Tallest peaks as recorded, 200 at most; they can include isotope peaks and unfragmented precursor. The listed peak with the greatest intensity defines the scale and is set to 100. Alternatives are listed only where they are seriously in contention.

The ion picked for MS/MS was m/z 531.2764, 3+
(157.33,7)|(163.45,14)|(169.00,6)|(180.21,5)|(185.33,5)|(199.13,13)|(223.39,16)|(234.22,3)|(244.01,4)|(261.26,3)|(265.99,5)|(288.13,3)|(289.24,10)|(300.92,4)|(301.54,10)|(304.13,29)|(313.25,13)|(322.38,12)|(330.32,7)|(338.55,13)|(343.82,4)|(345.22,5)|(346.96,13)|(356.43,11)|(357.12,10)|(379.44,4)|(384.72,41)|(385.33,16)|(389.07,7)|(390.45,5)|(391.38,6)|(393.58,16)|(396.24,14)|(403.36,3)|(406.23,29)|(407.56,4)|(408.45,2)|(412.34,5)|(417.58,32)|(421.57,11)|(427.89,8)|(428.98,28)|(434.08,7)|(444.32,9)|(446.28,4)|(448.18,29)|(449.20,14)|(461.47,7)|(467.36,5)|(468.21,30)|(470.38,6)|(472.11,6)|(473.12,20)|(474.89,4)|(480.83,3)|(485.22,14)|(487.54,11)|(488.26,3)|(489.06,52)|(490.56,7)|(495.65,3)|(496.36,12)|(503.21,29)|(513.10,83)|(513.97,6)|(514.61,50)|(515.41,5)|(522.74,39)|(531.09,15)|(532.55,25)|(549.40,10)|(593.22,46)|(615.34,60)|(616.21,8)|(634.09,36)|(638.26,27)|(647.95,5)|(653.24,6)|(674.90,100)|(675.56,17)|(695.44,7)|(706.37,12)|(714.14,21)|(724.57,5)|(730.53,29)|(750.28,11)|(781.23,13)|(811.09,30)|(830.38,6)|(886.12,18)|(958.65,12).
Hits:
1) SGVYVKM(ox)PVFSFSK (near certain, 99%)
Modified residues: oxidation on M7 | Elemental formula: C75H114N16O20S | Calculated mass: 1590.8116 Da | Mass error: -2.7 ppm | Cleavages seen: 7 of 13 | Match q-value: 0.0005 | Species: Trichococcus patagoniensis | Order taken from the database: S1-V3, V5-K6, S11-K14
Assignments:
b3	244.01
b4-H2O	389.07
y7++	406.23
y4	468.21
b9++	489.06
y10++	593.22
y5	615.34
b6	634.09
y11++	674.90
y6	714.14
b7	781.23
y7	811.09

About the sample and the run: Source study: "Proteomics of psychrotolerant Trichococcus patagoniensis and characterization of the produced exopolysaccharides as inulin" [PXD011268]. Sample source (organism): Trichococcus patagoniensis. Sample details: strain: DSM 18806T; material: cells; treatment: growth at 30 °C; extract: French press lysate, in-gel tryptic digest; fraction: gel slice d. Digestion of the proteins employed trypsin. Which instrument and fragmentation? LTQ Orbitrap and CID. Fragment masses are of low resolution, good to about 0.5 m/z.